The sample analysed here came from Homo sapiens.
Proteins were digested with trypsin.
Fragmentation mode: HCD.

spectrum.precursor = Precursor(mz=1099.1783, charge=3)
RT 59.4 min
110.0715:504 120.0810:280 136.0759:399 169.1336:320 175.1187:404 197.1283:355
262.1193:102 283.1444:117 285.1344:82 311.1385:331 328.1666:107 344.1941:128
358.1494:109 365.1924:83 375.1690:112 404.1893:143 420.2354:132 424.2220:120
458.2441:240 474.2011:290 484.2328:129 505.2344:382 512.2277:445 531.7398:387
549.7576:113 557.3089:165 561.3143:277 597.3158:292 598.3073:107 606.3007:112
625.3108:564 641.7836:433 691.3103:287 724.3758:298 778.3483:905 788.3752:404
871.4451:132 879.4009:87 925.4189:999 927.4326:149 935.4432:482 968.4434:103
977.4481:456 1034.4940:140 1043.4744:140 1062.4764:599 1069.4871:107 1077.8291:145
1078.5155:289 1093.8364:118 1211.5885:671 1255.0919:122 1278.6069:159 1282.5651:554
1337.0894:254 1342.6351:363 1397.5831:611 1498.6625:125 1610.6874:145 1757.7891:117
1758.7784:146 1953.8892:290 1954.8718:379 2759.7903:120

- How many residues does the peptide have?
  Residue count: 26.

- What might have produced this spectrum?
  M(ox)LNHLYFYIMPVFNVDGYHFSWTNDR
Conf.: secure, 99%

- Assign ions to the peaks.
  925.4189,y7
778.3483,y6
1211.5885,b9
1397.5831,y11
1062.4764,y8
625.3108,b5
1282.5651,y10
110.0715,immonium H
935.4432,b7
977.4481,y16^2+
512.2277,b4
641.7836,y10^2+
788.3752,b6
175.1187,y1
136.0759,immonium Y
531.7398,y8^2+
505.2344,y4
1342.6351,b10
197.1283,b2-64
311.1385,internal YF
724.3758,b6-64
597.3158,a5
474.2011,internal YFY
1953.8892,y16
691.3103,y5
120.0810,immonium F
561.3143,b5-64
557.3089,internal PVFNV
1610.6874,y13
404.1893,y3
871.4451,b7-64
484.2328,a4
344.1941,internal PVF
424.2220,internal LYF
283.1444,internal YF-28
549.7576,b8^2+
375.1690,b3
606.3007,b9^2+
358.1494,internal GYH
328.1666,internal MPV
968.4434,y16-18^2+
262.1193,internal FN
365.1924,internal LNH
285.1344,internal HF

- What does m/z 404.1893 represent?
  The peak at m/z 404.1893 belongs to y3, i.e. the last 3 residues (NDR), charge 1+.

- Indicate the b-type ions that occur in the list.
  b3, b4, b5, b6, b7, b8, b9 and b10.

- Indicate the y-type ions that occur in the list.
  y1, y3, y4, y5, y6, y7, y8, y10, y11, y13 and y16.